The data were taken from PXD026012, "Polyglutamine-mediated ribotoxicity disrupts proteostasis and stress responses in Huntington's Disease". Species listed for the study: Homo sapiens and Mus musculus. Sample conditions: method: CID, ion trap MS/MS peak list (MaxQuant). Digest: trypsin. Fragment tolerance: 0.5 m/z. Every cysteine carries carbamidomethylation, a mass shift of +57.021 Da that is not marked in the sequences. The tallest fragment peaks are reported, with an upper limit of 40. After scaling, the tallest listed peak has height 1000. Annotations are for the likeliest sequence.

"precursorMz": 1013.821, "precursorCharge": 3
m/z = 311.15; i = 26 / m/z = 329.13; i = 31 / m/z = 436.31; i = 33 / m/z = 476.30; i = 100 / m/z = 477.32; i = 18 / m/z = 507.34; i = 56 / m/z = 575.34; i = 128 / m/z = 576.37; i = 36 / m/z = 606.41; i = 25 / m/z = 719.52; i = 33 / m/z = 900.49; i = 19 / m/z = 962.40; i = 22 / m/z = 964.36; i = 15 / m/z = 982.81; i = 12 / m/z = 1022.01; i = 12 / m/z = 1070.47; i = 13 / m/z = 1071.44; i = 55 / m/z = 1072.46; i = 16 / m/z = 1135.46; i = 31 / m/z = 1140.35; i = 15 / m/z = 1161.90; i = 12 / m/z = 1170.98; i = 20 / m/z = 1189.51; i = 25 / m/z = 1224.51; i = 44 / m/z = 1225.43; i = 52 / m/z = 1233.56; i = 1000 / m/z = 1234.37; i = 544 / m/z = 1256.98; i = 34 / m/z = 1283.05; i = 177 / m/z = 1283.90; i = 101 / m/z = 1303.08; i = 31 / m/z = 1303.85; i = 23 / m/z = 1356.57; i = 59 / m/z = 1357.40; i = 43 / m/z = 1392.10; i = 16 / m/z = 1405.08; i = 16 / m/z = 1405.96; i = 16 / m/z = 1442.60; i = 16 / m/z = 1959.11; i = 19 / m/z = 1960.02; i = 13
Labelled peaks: b3-H2O = 311.15; b3 = 329.13; y4 = 436.31; b4 = 476.30; b4 iso1 = 477.32; y5 = 507.34; b5 = 575.34; b5 iso1 = 576.37; y6 = 606.41; y7 = 719.52; y22^2+ = 1233.56; y23^2+ = 1283.05; b23^2+ = 1303.08; y24^2+ = 1356.57
Best hit: [Carbamyl]-ITAFVPNDGCLNFIEENDEVLVAGFGR
Assignment confidence: about even